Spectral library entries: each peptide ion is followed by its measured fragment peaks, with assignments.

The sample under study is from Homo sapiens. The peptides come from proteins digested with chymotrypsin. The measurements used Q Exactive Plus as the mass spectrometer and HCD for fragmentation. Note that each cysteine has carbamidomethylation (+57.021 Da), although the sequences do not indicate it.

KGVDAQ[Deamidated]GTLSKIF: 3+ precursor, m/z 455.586
101.071	26	?
102.055	60	?
103.055	24	?
104.053	22	?
110.071	58	?
120.081	999	imm(F)
129.102	904	int GV-CO
130.050	124	?
131.081	35	int GT-CO
132.102	39	?
136.075	42	?
141.138	40	?
143.118	21	?
149.059	25	?
155.118	28	?
157.097	55	int GV
159.076	42	int GT
159.091	24	?
166.086	769	y1
169.097	22	b2-NH3
169.133	39	?
183.149	25	?
187.071	48	int DA
187.144	117	int TL-CO
188.071	23	?
197.165	28	?
198.124	41	int SK-H2O
199.108	20	?
215.139	48	int TL
216.134	371	int SK
217.610	89	?
226.118	34	?
226.155	28	?
237.124	22	?
244.130	32	?
272.123	42	int GVD
279.169	88	y2
281.113	41	?
285.192	68	b3
292.165	34	?
294.180	23	?
304.193	24	y5^2+
311.207	79	int LSK-H2O
315.166	26	?
317.201	37	?
329.218	185	int LSK
343.161	28	int GVDA
354.213	50	?
356.682	46	?
374.224	68	y7-H2O^2+
382.209	40	b4-H2O
383.189	47	b4-NH3
399.230	37	?
400.218	154	b4
404.221	22	?
404.713	51	?
407.264	34	y3
413.225	129	?
424.291	24	?
429.738	65	?
434.212	30	?
442.301	97	int LSKI
443.257	20	a5
449.581	57	parent-H2O^3+
453.244	23	b5-H2O
471.255	181	b5
488.281	46	?
494.296	264	y4
507.789	59	?
521.788	32	?
525.781	32	?
543.348	21	?
556.300	61	?
565.300	54	?
569.284	30	?
576.319	20	?
578.312	30	?
580.307	27	?
586.823	58	?
591.327	42	b12-H2O^2+
600.297	68	b6
600.825	41	?
601.316	31	?
602.336	32	?
607.379	66	y5
627.826	20	?
630.333	50	?
639.306	35	b7-H2O
657.319	123	b7
708.426	23	y6
714.353	23	?
740.354	63	b8-H2O
745.362	47	?
758.368	70	b8
853.430	28	?
922.461	26	?
940.477	45	b10-H2O
957.503	28	?
1044.539	26	?
1072.537	30	?
Estimated probability: 0.99

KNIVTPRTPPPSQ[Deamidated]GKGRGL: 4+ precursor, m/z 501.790
101.071	62	?
102.055	96	?
110.071	174	?
120.081	189	?
129.065	48	?
129.102	999	?
130.050	76	?
132.102	41	y1
136.076	101	?
141.102	44	?
156.077	39	?
166.086	73	?
173.128	65	?
182.081	35	?
185.164	69	?
186.123	41	?
200.139	290	?
213.159	35	?
217.118	84	?
226.118	72	b2-NH3
228.133	121	?
239.150	75	?
240.097	38	?
240.133	103	?
251.150	47	?
278.676	40	b5^2+
294.184	161	y6^2+
297.191	43	?
303.144	68	?
313.162	42	?
327.196	83	?
336.538	63	b9^3+
349.699	55	?
352.179	59	?
358.705	45	y7^2+
370.184	71	?
394.718	49	?
402.245	111	y4
408.224	38	?
417.230	44	?
424.265	43	?
455.779	80	b8^2+
461.211	37	?
464.765	41	?
473.518	60	?
473.767	41	?
479.277	68	?
483.600	45	y14^3+
483.761	49	?
487.280	128	?
487.771	45	?
492.272	494	b14^3+
495.612	52	?
495.942	54	?
497.280	50	parent-H2O^4+
497.533	193	parent-NH3^4+
497.784	163	parent-NH3^4+ iso1
499.271	45	y10^2+
504.297	38	b9^2+
517.282	49	y15^3+
519.218	37	?
522.284	35	?
530.026	43	?
530.271	35	?
530.339	42	y5
537.284	36	?
547.797	56	y11^2+
550.308	91	y16^3+
552.815	49	?
553.301	43	?
585.551	35	?
587.362	80	y6
588.005	62	y17^3+
588.338	75	y17^3+ iso1
590.054	41	?
590.311	55	?
626.019	60	y18^3+
629.353	51	?
629.670	40	?
630.341	41	?
635.344	35	?
637.855	90	?
643.356	34	?
651.344	45	?
651.667	43	?
654.367	37	?
674.338	37	?
682.282	70	?
698.390	41	?
706.365	63	?
716.401	113	y7
724.905	111	y14^2+
753.400	113	?
775.426	174	y15^2+
803.437	131	y8
804.431	34	?
815.943	36	y16-H2O^2+
816.440	47	y16-NH3^2+
824.959	308	y16^2+
900.487	92	y9
Estimated probability: 0.99